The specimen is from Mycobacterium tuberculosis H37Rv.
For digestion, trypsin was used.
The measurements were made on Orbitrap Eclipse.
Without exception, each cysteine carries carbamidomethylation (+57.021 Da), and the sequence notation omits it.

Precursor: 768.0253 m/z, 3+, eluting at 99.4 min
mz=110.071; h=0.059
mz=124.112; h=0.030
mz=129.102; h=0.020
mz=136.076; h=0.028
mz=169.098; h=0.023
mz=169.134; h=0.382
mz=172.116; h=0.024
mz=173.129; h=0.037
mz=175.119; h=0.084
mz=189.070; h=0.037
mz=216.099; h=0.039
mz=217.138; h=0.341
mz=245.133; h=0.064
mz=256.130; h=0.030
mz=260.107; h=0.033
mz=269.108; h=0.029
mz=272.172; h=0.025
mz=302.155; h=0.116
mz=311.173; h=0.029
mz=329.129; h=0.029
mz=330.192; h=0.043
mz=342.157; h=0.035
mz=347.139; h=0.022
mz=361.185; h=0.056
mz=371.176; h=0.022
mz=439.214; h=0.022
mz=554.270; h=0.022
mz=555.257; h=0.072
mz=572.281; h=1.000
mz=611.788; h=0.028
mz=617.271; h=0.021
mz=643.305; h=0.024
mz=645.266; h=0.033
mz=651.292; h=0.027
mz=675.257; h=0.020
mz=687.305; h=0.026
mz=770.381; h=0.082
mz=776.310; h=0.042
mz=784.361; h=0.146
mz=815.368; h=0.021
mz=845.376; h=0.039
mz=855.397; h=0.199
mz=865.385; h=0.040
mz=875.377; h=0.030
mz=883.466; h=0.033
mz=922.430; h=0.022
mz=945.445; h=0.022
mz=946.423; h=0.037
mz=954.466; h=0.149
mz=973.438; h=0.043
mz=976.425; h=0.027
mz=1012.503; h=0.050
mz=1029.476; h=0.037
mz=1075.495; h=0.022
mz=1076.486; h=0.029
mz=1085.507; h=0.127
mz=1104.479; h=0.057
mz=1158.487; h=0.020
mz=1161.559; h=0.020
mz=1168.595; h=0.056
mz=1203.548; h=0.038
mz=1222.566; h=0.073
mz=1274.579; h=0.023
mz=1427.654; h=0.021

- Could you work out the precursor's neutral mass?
  2301.054 Da; that is (m/z − 1.00728) times 3.

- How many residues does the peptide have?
  The peptide is 22 residues long.

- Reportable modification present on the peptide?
  Modifications to report: none.

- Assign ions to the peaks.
  175.119 [y1] | 361.185 [y3] | 572.281 [y5] | 687.305 [y6] | 784.361 [y7] | 855.397 [y8] | 954.466 [y9] | 1085.507 [y10] | 1222.566 [y11] | 611.788 [y11 2+] | 865.385 [y16 2+] | 1029.476 [y20 2+] | 245.133 [b2] | 302.155 [b3] | 554.270 [y5-H2O] | 555.257 [y5-NH3] | 217.138 [a2] | 169.098 [int AP] | 189.070 [int MG] | 216.099 [int GAS] | 260.107 [int MGA] | 269.108 [int HM] | 342.157 [int GFH] | 347.139 [int MGAS] | 439.214 [int HMVA] | 110.071 [immonium H]

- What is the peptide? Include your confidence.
  IMGASITSDGFHMVAPDPNGER (very high)

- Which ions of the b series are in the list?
  b2 and b3.

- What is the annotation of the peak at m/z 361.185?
  It is y3 at m/z 361.185: the last 3 residues (GER), charge 1+.

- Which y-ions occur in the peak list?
  y1, y3, y5, y6, y7, y8, y9, y10, y11, y16 and y20.